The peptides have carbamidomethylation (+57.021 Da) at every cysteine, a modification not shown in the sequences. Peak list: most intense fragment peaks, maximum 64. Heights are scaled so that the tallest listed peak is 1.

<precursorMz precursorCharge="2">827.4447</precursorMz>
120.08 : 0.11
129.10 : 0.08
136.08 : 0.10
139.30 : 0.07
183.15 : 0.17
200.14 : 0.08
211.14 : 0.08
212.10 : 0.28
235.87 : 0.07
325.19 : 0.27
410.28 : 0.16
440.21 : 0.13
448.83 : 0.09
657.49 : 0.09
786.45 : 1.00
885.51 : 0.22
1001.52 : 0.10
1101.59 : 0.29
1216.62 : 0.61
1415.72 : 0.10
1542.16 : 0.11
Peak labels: 183.15 (a2); 211.14 (b2); 212.10 (PN internal); 325.19 (b3); 440.21 (PNID internal); 786.45 (y7); 885.51 (y8); 1101.59 (y10); 1216.62 (y11)
Peptide call: LPNIDTDVPSNLSIR, 0.90
Formula: C71H120N20O25; Theoretical neutral mass: 1652.8733 Da; Intensity explained: 72%; Bond coverage: 6 of 14

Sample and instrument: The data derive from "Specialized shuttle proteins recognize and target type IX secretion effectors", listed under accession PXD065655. Sample from Flavobacterium johnsoniae. Experimental condition: strain: CJ1827 (streptomycin-resistant derivative of ATCC 17061); material: cell lysate; medium: Casitone Yeast Extract (CYE); extract: anti-GFP co-immunoprecipitation after DSSO cross-linking. Digestion enzyme: trypsin. Spectrometer: Q Exactive Plus. The peak lists were processed by MaxQuant, which moves fragments of known charge to their 1+ m/z.